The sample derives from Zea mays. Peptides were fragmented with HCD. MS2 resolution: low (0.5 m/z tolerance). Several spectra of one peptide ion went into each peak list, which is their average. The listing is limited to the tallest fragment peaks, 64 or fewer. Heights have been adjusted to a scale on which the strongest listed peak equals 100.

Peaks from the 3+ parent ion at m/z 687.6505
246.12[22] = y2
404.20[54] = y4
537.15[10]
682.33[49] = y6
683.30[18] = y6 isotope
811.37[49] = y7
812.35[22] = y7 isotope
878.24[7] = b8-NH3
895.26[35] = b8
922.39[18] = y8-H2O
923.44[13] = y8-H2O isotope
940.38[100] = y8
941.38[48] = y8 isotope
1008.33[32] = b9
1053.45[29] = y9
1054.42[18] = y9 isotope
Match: ATGEEYDELIEEFMSAVK [good, 90%]
Calculated monoisotopic mass: 2059.9296 Da
Share of listed intensity explained: 98%
Order not fixed by the main ion series: A1-E8, F13-M14, S15-A16, V17-K18